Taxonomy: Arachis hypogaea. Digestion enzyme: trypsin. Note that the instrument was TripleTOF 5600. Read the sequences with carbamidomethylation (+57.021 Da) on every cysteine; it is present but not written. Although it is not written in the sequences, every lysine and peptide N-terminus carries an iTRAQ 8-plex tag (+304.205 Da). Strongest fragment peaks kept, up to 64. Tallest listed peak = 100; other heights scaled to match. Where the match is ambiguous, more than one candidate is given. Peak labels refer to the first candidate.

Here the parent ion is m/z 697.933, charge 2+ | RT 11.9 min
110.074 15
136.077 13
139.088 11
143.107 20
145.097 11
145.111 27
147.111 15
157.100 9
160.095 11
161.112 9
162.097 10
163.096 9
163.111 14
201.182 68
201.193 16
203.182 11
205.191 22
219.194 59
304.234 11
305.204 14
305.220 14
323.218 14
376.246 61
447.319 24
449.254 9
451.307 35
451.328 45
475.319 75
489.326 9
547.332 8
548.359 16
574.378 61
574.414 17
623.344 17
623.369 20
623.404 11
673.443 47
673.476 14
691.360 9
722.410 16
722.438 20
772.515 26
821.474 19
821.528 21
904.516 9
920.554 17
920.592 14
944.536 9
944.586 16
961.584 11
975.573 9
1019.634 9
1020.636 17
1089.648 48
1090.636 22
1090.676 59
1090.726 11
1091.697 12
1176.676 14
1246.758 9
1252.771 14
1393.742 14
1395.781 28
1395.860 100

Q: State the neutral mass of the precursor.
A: 1393.851 Da, i.e. (m/z − 1.00728) × 2.

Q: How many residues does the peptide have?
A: It has 8 residues.

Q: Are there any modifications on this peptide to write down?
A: None.

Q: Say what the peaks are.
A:
376.246: b_1
447.319: a_2
451.307: y_1
475.319: b_2
574.378: b_3
623.369: y_3
673.443: b_4
722.438: y_4
772.515: b_5
920.554: y_6
944.586: b_7
1019.634: y_7

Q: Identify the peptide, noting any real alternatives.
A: AVVVVGDK
Conf.: 99%
Other contenders: n/a